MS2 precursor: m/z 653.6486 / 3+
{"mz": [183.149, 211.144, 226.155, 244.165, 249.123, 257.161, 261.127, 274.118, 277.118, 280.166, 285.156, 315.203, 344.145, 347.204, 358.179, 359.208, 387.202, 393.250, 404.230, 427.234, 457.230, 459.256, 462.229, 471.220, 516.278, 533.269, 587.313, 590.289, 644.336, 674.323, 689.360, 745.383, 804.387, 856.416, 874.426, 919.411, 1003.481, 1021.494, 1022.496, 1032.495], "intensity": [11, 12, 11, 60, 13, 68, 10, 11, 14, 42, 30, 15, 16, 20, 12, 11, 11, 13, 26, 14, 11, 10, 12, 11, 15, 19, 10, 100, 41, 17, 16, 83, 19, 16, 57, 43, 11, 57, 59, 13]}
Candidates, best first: {"GNADLLDDLIDDVGADATR": "99%"}
Theoretical neutral mass: 1957.9229 Da | Explained intensity: 27% | Bond coverage: 9 of 18 | From protein: Arginine--tRNA ligase (argS, Q8KGF3) | Position in protein: 381-399
Interpreted peaks: int LDD (344.145), y3+ (347.204), int DLLD (457.230), y4+ (462.229), b5+ (471.220), y5+ (533.269), y6+ (590.289), y7+ (689.360), y8+ (804.387), y9+ (919.411), y10+ (1032.495)

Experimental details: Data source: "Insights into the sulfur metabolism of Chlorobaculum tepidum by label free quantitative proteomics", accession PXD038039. Taxon: Chlorobaculum tepidum TLS. Conditions of this sample: material: whole cell lysate; time: 40 hours post incubation. Protein cleavage by trypsin. Fragmentation = HCD.